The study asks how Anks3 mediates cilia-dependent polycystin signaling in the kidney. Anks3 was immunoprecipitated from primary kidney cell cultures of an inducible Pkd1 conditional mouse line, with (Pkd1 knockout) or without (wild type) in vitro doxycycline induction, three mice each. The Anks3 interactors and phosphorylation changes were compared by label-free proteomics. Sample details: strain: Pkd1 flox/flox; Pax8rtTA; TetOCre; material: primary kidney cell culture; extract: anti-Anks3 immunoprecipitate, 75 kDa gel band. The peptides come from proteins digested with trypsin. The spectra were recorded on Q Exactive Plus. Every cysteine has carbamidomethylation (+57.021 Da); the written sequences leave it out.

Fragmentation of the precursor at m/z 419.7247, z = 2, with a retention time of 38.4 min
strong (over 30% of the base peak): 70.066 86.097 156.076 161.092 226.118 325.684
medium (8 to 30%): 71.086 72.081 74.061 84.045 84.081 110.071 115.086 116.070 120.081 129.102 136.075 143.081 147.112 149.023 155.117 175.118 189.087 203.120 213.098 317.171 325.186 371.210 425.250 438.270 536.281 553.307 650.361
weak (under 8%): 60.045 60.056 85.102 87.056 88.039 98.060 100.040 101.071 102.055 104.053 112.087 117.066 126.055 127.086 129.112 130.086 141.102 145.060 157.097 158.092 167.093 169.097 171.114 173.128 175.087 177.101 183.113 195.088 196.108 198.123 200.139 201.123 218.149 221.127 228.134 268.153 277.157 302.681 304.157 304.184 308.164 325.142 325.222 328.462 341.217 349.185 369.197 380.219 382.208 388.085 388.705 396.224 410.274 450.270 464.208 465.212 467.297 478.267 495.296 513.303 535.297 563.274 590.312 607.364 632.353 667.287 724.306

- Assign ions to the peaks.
  60.045: Imm-S, 70.066: Imm-P, 72.081: Imm-V, 74.061: a1, 84.045: Imm-Q-17, 86.097: Imm-L/I, 101.071: Imm-Q, 110.071: Imm-H, 156.076: y1, 161.092: a2, 171.114: internal LG, 189.087: b2, 195.088: y2-18, 198.123: internal PQ-28, 200.139: internal QV-28, 213.098: y2, 226.118: internal PQ, 228.134: internal QV, 277.157: y5(2+), 317.171: y6-17(2+), 325.186: internal PQV, 325.684: y6(2+), 341.217: internal QVL, 369.197: y7(2+), 425.250: y4, 438.270: internal PQVL, 536.281: y5-17, 553.307: y5, 650.361: y6

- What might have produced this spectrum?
  TSPQVLGH
Probability correct: 99%
Lower-ranked matches: none found

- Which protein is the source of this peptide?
  FMR1-interacting protein NUFIP2 (Nufip2, Q5F2E7), residues 569 to 576.

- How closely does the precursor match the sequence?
  m/z (calc) = 419.7245; error = +0.5 ppm.

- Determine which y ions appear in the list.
  y1, y2, y4, y5, y6 and y7.

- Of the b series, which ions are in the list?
  b2.